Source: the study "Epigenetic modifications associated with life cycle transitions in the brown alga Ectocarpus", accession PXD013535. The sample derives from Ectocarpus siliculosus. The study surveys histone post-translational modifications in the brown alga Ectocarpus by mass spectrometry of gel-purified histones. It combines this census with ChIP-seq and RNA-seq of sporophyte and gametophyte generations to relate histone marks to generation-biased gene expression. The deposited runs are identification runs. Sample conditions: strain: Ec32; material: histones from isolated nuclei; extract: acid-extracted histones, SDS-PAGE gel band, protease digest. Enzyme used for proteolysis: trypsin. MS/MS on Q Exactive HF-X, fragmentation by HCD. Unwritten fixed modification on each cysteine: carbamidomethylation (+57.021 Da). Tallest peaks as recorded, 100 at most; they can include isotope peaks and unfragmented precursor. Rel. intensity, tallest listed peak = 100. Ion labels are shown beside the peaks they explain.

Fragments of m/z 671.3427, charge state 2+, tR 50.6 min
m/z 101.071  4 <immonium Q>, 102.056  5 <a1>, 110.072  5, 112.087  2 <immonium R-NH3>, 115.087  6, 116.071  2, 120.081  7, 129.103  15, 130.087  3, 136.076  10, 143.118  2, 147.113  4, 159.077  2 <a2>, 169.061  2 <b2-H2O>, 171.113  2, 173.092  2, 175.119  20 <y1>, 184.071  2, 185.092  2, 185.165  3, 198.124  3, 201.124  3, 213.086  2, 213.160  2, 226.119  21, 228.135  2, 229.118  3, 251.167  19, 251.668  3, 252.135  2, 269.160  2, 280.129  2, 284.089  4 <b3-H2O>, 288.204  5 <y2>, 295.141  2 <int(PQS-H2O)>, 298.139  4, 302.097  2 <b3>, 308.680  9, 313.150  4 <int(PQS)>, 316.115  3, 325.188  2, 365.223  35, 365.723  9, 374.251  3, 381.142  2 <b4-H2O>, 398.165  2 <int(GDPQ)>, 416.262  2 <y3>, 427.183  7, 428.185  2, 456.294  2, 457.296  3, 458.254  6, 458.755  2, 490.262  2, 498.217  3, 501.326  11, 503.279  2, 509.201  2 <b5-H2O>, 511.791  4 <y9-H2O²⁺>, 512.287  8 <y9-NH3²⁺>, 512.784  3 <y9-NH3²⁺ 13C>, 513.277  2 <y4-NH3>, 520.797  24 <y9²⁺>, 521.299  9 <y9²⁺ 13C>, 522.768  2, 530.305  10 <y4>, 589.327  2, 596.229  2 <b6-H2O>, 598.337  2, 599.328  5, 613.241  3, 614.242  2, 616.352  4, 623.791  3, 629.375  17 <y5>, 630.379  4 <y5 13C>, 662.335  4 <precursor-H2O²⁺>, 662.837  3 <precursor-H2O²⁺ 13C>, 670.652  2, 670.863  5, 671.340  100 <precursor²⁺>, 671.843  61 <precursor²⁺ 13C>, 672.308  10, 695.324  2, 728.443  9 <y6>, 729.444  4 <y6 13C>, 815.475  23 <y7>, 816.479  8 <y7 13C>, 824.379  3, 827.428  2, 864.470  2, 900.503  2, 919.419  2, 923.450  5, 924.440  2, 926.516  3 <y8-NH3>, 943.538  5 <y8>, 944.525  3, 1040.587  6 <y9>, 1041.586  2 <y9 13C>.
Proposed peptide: EGDPQSVVNQLR
Match confidence: 0.99
Close rivals: n/a
Formula: C55H92N18O21; Precursor error: +1.8 ppm; Share of listed intensity explained: 56%; Bond coverage: 9 of 11; Source protein: Phospholipid-transporting ATPase (Esi_0168_0050, D8LGJ4); Measured neutral mass: 1340.671 Da; Order taken from the database: E1-D3